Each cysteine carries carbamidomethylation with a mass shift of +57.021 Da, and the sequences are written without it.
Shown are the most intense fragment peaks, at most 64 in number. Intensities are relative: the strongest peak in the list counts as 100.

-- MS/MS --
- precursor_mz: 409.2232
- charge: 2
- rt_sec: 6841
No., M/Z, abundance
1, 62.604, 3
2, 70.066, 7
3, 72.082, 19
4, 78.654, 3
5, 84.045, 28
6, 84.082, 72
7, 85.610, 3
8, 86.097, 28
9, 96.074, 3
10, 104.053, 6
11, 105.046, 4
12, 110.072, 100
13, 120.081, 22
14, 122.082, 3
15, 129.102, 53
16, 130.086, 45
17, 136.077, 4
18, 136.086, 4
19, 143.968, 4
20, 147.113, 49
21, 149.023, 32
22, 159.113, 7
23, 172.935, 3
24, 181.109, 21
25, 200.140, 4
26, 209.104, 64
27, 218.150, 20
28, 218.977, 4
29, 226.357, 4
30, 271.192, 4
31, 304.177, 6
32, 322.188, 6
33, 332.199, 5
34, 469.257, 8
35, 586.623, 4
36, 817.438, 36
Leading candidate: HAIFMAK - 0.95
Chemical formula: C38H60N10O8S; Calculated monoisotopic mass: 816.4316 Da; Explained intensity: 79%; Bonds covered: 5 of 6; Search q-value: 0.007; Observed mass: 816.432 Da; Residues the ladder does not order: H1-A2
Fragment ions: Imm-K-NH3 (84.08); Imm-L/I (86.10); Imm-M (104.05); Imm-H (110.07); Imm-F (120.08); y_1-H2O (129.10); y_1-NH3 (130.09); y_1 (147.11); a_2 (181.11); y_2-H2O (200.14); b_2 (209.10); y_2 (218.15); b_3-H2O (304.18); b_3 (322.19); int. AIF (332.20); b_4 (469.26); parent (817.44)

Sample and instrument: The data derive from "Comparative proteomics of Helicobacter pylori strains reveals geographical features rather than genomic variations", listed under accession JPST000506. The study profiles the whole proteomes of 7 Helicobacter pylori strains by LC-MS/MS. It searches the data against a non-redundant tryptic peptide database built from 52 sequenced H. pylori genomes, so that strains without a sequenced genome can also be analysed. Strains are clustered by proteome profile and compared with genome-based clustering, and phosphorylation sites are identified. Recorded for this sample: organism: Helicobacter pylori. Enzyme: trypsin.